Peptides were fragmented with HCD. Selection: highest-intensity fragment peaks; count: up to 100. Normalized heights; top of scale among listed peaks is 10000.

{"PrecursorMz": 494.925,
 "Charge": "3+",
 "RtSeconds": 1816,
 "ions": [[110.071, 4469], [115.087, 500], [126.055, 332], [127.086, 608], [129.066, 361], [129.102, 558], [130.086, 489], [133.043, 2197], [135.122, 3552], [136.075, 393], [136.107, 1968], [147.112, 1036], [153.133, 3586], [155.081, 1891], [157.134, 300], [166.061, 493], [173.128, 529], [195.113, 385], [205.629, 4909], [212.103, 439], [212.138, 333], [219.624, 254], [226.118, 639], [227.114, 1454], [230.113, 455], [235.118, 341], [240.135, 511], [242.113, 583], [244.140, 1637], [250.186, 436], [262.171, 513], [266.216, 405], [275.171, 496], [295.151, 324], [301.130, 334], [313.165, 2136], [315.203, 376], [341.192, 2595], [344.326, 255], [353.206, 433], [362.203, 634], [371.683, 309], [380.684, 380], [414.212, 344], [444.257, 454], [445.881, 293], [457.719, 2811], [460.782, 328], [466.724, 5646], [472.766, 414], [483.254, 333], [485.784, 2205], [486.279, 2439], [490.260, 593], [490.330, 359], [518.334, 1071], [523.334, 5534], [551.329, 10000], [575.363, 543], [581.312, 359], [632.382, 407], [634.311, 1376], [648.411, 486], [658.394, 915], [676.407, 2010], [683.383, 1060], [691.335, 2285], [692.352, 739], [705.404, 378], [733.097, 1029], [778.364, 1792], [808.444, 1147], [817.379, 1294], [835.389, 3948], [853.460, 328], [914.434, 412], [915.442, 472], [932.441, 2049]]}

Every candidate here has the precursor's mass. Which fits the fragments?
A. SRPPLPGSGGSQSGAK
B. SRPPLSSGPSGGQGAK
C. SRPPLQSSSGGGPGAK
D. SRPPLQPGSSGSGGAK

A, which is SRPPLPGSGGSQSGAK.

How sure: very high, 99%
Fragment matches:
int PG-CO: 127.09
int GA: 129.07
y1-H2O: 129.10
y1-NH3: 130.09
y1: 147.11
int PG: 155.08
int PP: 195.11
b4++: 219.62
b2-NH3: 227.11
int PGS: 242.11
b2: 244.14
y3: 275.17
b3: 341.19
b7++: 353.21
y4: 362.20
y9-H2O++: 380.68
y11-H2O++: 457.72
y11++: 466.72
y5: 490.26
a5: 523.33
b5: 551.33
y7: 634.31
y8: 691.34
b7: 705.40
y9: 778.36
y10-H2O: 817.38
y10: 835.39
y11-H2O: 914.43
y11-H2O isotope: 915.44
y11: 932.44